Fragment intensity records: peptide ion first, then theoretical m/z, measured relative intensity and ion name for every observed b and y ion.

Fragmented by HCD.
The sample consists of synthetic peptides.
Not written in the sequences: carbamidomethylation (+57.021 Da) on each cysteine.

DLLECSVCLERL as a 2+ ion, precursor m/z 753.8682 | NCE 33
• mz: 132.102, int: 1 "y1"
• mz: 229.118, int: 100 "b2"
• mz: 288.203, int: 26 "y2"
• mz: 342.202, int: 29 "b3"
• mz: 417.246, int: 18 "y3"
• mz: 471.245, int: 10 "b4"
• mz: 518.749, int: 5 "y8^2+"
• mz: 530.330, int: 17 "y4"
• mz: 690.360, int: 53 "y5"
• mz: 789.429, int: 25 "y6"
• mz: 876.461, int: 49 "y7"
• mz: 1036.491, int: 79 "y8"
• mz: 1165.534, int: 56 "y9"
• mz: 1278.618, int: 11 "y10"

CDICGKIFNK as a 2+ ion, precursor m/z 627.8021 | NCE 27
• mz: 147.113, int: 83 "y1"
• mz: 261.156, int: 28 "y2"
• mz: 276.065, int: 100 "b2"
• mz: 389.149, int: 61 "b3"
• mz: 408.224, int: 39 "y3"
• mz: 490.273, int: 28 "y8^2+"
• mz: 549.180, int: 17 "b4"
• mz: 706.425, int: 50 "y6"
• mz: 847.380, int: 17 "b7"
• mz: 866.455, int: 94 "y7"
• mz: 979.539, int: 44 "y8"
• mz: 994.448, int: 33 "b8"
• mz: 1108.491, int: 22 "b9"

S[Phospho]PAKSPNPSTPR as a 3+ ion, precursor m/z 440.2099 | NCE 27
• mz: 175.119, int: 2 "y1"
• mz: 272.172, int: 8 "y2"
• mz: 279.156, int: 80 "y5^2+"
• mz: 373.219, int: 18 "y3"
• mz: 384.704, int: 3 "y7^2+"
• mz: 428.220, int: 5 "y8^2+"
• mz: 460.251, int: 26 "y4"
• mz: 492.267, int: 12 "y9^2+"
• mz: 527.786, int: 24 "y10^2+"
• mz: 551.223, int: 2 "b5"
• mz: 557.304, int: 100 "y5"
• mz: 576.312, int: 34 "y11^2+"
• mz: 671.347, int: 3 "y6"
• mz: 762.318, int: 4 "b7"
• mz: 768.400, int: 17 "y7"
• mz: 855.432, int: 13 "y8"
• mz: 983.527, int: 1 "y9"

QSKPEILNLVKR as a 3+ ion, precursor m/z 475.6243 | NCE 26
• mz: 175.119, int: 15 "y1"
• mz: 258.187, int: 8 "y4^2+"
• mz: 303.214, int: 15 "y2"
• mz: 315.208, int: 23 "y5^2+"
• mz: 371.750, int: 23 "y6^2+"
• mz: 402.282, int: 54 "y3"
• mz: 428.292, int: 15 "y7^2+"
• mz: 515.366, int: 38 "y4"
• mz: 541.340, int: 100 "y9^2+"
• mz: 605.388, int: 31 "y10^2+"
• mz: 629.409, int: 100 "y5"
• mz: 648.904, int: 23 "y11^2+"
• mz: 683.372, int: 23 "b6"
• mz: 742.493, int: 23 "y6"

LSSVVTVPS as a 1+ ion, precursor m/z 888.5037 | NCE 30
• mz: 201.123, int: 44 "b2"
• mz: 203.103, int: 100 "y2"
• mz: 288.155, int: 15 "b3"
• mz: 302.171, int: 15 "y3"
• mz: 387.224, int: 68 "b4"
• mz: 486.292, int: 62 "b5"
• mz: 587.340, int: 41 "b6"
• mz: 686.408, int: 21 "b7"

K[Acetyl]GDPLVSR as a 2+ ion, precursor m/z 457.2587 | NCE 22
• mz: 175.119, int: 4 "y1"
• mz: 228.134, int: 24 "b2"
• mz: 262.151, int: 36 "y2"
• mz: 286.182, int: 3 "y5^2+"
• mz: 343.161, int: 75 "b3"
• mz: 343.695, int: 2 "y6^2+"
• mz: 361.219, int: 13 "y3"
• mz: 440.214, int: 2 "b4"
• mz: 474.303, int: 5 "y4"
• mz: 553.298, int: 8 "b5"
• mz: 571.356, int: 100 "y5"
• mz: 652.366, int: 20 "b6"
• mz: 686.383, int: 30 "y6"
• mz: 739.398, int: 1 "b7"
• mz: 743.405, int: 29 "y7"

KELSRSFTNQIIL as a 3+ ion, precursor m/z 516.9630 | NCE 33
• mz: 132.102, int: 29 "y1"
• mz: 245.186, int: 21 "y2"
• mz: 258.145, int: 1 "b2"
• mz: 371.229, int: 2 "b3"
• mz: 424.735, int: 5 "b7^2+"
• mz: 475.259, int: 7 "b8^2+"
• mz: 532.280, int: 25 "b9^2+"
• mz: 596.309, int: 100 "b10^2+"
• mz: 652.852, int: 23 "b11^2+"
• mz: 709.394, int: 2 "b12^2+"
• mz: 1063.553, int: 4 "b9"
• mz: 1191.612, int: 4 "b10"

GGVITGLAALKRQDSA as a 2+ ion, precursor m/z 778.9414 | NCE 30
• mz: 214.119, int: 82 "b3"
• mz: 327.203, int: 29 "b4"
• mz: 428.250, int: 18 "b5"
• mz: 480.267, int: 6 "y9^2+"
• mz: 485.272, int: 24 "b6"
• mz: 565.320, int: 29 "y11^2+"
• mz: 576.274, int: 35 "y5"
• mz: 598.356, int: 18 "b7"
• mz: 615.844, int: 53 "y12^2+"
• mz: 669.393, int: 18 "b8"
• mz: 672.386, int: 59 "y13^2+"
• mz: 690.902, int: 65 "b14^2+"
• mz: 704.369, int: 41 "y6"
• mz: 721.920, int: 6 "y14^2+"
• mz: 734.418, int: 12 "b15^2+"
• mz: 740.430, int: 12 "b9"
• mz: 817.453, int: 29 "y7"
• mz: 888.490, int: 65 "y8"
• mz: 959.527, int: 94 "y9"
• mz: 1072.611, int: 24 "y10"
• mz: 1129.632, int: 88 "y11"
• mz: 1137.710, int: 6 "b12"
• mz: 1230.680, int: 100 "y12"
• mz: 1343.764, int: 12 "y13"

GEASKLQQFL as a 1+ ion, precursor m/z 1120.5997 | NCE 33
• mz: 187.071, int: 29 "b2"
• mz: 258.108, int: 32 "b3"
• mz: 279.170, int: 12 "y2"
• mz: 345.140, int: 42 "b4"
• mz: 473.235, int: 26 "b5"
• mz: 586.320, int: 100 "b6"
• mz: 714.378, int: 42 "b7"
• mz: 776.466, int: 12 "y6"
• mz: 842.437, int: 19 "b8"
• mz: 934.536, int: 7 "y8"
• mz: 989.505, int: 9 "b9"

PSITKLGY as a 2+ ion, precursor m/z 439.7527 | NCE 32
• mz: 182.081, int: 45 "y1"
• mz: 185.092, int: 98 "b2"
• mz: 239.103, int: 36 "y2"
• mz: 298.176, int: 13 "b3"
• mz: 320.705, int: 3 "b6^2+"
• mz: 349.216, int: 6 "b7^2+"
• mz: 352.187, int: 14 "y3"
• mz: 399.224, int: 13 "b4"
• mz: 480.282, int: 67 "y4"
• mz: 527.319, int: 10 "b5"
• mz: 581.329, int: 100 "y5"
• mz: 640.403, int: 7 "b6"
• mz: 694.413, int: 50 "y6"
• mz: 697.424, int: 4 "b7"
• mz: 781.445, int: 96 "y7"

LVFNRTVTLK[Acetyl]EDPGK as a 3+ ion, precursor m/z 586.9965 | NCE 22
• mz: 213.160, int: 14 "b2"
• mz: 301.187, int: 10 "y3"
• mz: 414.727, int: 2 "y7^2+"
• mz: 415.748, int: 2 "b7^2+"
• mz: 465.251, int: 5 "y8^2+"
• mz: 466.272, int: 1 "b8^2+"
• mz: 545.257, int: 4 "y5"
• mz: 607.866, int: 2 "b10^2+"
• mz: 700.381, int: 7 "y12^2+"
• mz: 715.362, int: 6 "y6"
• mz: 729.901, int: 2 "b12^2+"
• mz: 731.420, int: 1 "b6"
• mz: 773.915, int: 100 "y13^2+"
• mz: 823.449, int: 10 "y14^2+"
• mz: 828.446, int: 4 "y7"
• mz: 830.488, int: 4 "b7"
• mz: 929.494, int: 6 "y8"
• mz: 931.536, int: 3 "b8"
• mz: 1044.620, int: 2 "b9"

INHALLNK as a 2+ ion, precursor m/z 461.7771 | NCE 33
• mz: 147.113, int: 75 "y1"
• mz: 228.134, int: 24 "b2"
• mz: 261.156, int: 81 "y2"
• mz: 348.214, int: 99 "y6^2+"
• mz: 365.193, int: 63 "b3"
• mz: 374.240, int: 36 "y3"
• mz: 405.235, int: 68 "y7^2+"
• mz: 436.230, int: 97 "b4"
• mz: 487.324, int: 42 "y4"
• mz: 549.314, int: 100 "b5"
• mz: 558.361, int: 94 "y5"
• mz: 662.398, int: 20 "b6"
• mz: 695.420, int: 55 "y6"
• mz: 776.441, int: 5 "b7"
• mz: 809.463, int: 27 "y7"

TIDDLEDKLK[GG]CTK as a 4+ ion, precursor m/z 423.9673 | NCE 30
• mz: 147.113, int: 57 "y1"
• mz: 215.139, int: 98 "b2"
• mz: 248.160, int: 14 "y2"
• mz: 330.166, int: 14 "b3"
• mz: 408.191, int: 32 "y3"
• mz: 445.193, int: 57 "b4"
• mz: 446.258, int: 38 "y6^2+"
• mz: 503.771, int: 100 "y7^2+"
• mz: 531.271, int: 35 "y12^3+"
• mz: 568.292, int: 68 "y8^2+"
• mz: 624.834, int: 49 "y9^2+"
• mz: 650.329, int: 37 "y4"
• mz: 682.348, int: 12 "y10^2+"
• mz: 739.861, int: 21 "y11^2+"
• mz: 763.413, int: 30 "y5"
• mz: 1006.535, int: 7 "y7"

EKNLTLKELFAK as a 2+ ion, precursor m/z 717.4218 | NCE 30
• mz: 147.113, int: 49 "y1"
• mz: 218.150, int: 54 "y2"
• mz: 258.145, int: 38 "b2"
• mz: 365.218, int: 48 "y3"
• mz: 372.188, int: 6 "b3"
• mz: 478.302, int: 28 "y4"
• mz: 485.272, int: 10 "b4"
• mz: 607.345, int: 39 "y5"
• mz: 652.900, int: 31 "y11^2+"
• mz: 699.404, int: 34 "b6"
• mz: 827.499, int: 9 "b7"
• mz: 956.541, int: 8 "b8"
• mz: 1069.625, int: 12 "b9"
• mz: 1176.699, int: 100 "y10"
• mz: 1216.694, int: 15 "b10"
• mz: 1287.731, int: 12 "b11"